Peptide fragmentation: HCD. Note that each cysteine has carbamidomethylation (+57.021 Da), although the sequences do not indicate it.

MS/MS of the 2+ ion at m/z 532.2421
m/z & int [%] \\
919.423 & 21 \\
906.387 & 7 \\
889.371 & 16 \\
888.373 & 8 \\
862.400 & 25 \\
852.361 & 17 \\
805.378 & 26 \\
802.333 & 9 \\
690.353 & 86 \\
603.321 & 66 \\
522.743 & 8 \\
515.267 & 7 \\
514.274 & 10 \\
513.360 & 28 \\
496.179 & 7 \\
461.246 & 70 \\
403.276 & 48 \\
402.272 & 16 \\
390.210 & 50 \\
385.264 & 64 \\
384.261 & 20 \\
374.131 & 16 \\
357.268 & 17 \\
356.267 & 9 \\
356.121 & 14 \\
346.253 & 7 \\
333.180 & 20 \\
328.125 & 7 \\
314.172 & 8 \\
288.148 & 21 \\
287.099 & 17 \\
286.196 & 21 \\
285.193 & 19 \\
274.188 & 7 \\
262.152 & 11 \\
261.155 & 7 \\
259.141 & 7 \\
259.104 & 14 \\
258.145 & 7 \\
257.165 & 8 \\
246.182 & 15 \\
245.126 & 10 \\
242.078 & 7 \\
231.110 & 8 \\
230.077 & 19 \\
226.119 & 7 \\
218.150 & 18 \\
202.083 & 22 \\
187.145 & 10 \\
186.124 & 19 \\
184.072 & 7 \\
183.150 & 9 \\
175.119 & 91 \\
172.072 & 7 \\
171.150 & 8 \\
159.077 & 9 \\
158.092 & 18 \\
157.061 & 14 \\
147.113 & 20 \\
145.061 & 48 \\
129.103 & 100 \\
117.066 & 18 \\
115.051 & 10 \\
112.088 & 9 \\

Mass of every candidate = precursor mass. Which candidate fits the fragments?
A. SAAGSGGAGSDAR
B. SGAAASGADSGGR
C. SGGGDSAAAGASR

SGGGDSAAAGASR, listed as C. Matching the b and y ions to the spectrum gives 3 for A, 4 for B and 15 for C.

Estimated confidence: almost certain, 99%
Explained peaks:
  112.09 imm(R-NH3)
  115.05 int(GG)
  117.07 a2
  145.06 b2
  158.09 y1-NH3
  159.08 int(SA)
  172.07 int(GGG)
  175.12 y1
  184.07 b3-H2O
  202.08 b3
  230.08 int(GGD)
  231.11 a4
  245.13 y2-NH3
  259.10 b4
  262.15 y2
  287.10 int(GGGD)
  356.12 b5-H2O
  374.13 b5
  390.21 y4
  461.25 y5
  514.27 y6-H2O
  603.32 y7
  690.35 y8
  802.33 b11
  805.38 y9
  862.40 y10
  889.37 b12
  919.42 y11